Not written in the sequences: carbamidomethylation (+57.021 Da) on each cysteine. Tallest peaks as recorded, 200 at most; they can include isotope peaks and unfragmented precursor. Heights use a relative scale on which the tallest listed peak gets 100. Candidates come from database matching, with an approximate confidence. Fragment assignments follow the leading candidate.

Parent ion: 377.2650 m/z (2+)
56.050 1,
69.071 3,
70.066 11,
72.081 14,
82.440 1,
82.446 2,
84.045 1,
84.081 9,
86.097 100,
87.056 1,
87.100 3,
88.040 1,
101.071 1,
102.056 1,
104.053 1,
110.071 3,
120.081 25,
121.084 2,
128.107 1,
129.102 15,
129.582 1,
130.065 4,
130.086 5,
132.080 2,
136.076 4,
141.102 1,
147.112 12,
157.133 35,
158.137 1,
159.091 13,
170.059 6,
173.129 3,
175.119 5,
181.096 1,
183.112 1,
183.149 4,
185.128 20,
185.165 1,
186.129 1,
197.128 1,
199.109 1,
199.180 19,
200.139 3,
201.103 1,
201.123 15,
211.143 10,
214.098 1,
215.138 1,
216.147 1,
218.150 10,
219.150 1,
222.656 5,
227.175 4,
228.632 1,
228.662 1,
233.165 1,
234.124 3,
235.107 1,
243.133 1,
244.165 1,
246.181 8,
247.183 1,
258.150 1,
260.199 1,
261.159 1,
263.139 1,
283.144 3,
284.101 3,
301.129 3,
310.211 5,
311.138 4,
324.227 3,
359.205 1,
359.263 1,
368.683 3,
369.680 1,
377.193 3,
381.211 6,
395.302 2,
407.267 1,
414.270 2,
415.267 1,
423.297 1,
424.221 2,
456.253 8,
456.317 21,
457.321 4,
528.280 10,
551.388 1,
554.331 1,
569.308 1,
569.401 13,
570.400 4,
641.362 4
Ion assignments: 147.112 y1 +K, 246.181 y2 +V, 359.263 y3 +L, 456.317 y4 +P, 228.662 y4²⁺, 569.401 y5 +L, 185.128 b2 +AL, 129.102 y1-H2O, 130.086 y1-NH3, 157.133 a2, 183.149 int(LP-CO), 199.180 int(LL-CO), 211.143 int(LP), 227.175 int(LL), 310.211 int(PLV), 324.227 int(LLP), 423.297 int(LPLV), 70.066 immonium P, 72.081 immonium V, 84.081 immonium K-NH3, 86.097 immonium L/I, 87.100 immonium L/I isotope, 158.137 a2 isotope, 186.129 b2 isotope, 247.183 y2 isotope, 457.321 y4 isotope, 570.400 y5 isotope
Sequence: ALLPLVK
Reliability: low, 40%
Other contenders: AIIPIVK (low, 40%)
These differ only by I and L, which have the same mass.
Measured neutral mass: 752.515 Da

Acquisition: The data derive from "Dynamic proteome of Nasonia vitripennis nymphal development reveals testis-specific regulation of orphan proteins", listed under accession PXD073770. The sample was obtained from Nasonia vitripennis. Digested with trypsin. Acquired on Q Exactive HF.